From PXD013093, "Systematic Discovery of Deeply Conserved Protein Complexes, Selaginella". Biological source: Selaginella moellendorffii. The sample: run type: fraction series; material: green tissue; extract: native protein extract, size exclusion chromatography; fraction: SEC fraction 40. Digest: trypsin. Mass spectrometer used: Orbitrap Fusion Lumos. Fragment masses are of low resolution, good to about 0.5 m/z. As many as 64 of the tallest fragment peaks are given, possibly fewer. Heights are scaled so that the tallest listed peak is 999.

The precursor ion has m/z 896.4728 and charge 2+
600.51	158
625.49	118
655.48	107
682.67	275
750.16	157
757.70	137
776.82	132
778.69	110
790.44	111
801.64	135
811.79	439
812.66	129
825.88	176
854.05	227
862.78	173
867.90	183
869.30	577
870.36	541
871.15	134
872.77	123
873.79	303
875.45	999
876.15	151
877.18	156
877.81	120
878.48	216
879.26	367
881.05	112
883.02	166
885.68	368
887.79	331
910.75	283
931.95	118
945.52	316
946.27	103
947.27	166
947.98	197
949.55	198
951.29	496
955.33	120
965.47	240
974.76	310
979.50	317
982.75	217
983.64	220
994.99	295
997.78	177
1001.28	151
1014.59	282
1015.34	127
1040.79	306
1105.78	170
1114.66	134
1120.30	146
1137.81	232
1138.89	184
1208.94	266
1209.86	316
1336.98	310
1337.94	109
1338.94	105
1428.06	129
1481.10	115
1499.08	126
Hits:
1. VATALQAYYEGFLAFK - 99%
Modified residues: none
Bonds covered: 8 of 15
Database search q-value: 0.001
Residues the ladder does not order: V1-L5, Y9-E10, F12-L13, F15-K16
Ions assigned: 625.49 (y_5), 682.67 (y_6), 801.64 (b_8-NH3), 811.79 (y_7 or y_14 2+), 887.79 (precursor-H2O 2+), 974.76 (y_8), 1137.81 (y_9), 1138.89 (y_9 13C), 1208.94 (y_10), 1336.98 (y_11), 1337.94 (y_11 13C), 1428.06 (b_13), 1481.10 (b_14-H2O), 1499.08 (b_14)